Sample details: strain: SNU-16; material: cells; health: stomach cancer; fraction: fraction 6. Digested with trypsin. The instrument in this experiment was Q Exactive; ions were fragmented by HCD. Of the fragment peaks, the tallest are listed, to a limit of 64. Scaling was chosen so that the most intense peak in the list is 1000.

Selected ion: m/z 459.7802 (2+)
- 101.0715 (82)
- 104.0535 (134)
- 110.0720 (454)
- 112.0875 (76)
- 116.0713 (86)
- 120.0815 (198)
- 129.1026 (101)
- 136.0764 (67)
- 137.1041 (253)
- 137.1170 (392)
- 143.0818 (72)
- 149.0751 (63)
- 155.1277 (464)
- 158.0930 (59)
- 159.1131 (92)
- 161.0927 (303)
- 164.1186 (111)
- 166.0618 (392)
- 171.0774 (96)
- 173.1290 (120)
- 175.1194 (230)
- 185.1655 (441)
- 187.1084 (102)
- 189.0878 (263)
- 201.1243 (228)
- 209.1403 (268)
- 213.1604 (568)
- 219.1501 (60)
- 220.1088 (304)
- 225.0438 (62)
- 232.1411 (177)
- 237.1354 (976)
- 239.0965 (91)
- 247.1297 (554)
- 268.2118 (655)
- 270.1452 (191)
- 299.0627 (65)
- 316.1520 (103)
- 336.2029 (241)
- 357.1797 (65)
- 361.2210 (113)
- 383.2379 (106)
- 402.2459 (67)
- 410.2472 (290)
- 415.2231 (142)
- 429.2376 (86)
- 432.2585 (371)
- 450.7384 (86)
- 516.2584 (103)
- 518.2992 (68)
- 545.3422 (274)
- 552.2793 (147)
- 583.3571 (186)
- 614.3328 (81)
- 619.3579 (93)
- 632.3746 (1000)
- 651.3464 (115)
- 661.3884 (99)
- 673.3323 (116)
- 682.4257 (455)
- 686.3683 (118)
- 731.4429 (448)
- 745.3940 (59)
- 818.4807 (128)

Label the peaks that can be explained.
ion	m/z
y1 +K(+8)	155.1277
y2 +L	268.2118
y3 +D	383.2379
y5 +TV	583.3571
y6 +V	682.4257
y7++ +H	410.2472
b2 +VH	237.1354
b3 +V	336.2029
b6 +TVD	651.3464
y1-H2O	137.1170
a2	209.1403
internal TVD	316.1520
internal VTVD	415.2231
internal TVDL	429.2376
Imm-H	110.0720

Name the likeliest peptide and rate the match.
VHVTVDLK(+8)
Confidence in the match: firm, 99%

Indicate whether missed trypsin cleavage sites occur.
Missed sites: 0.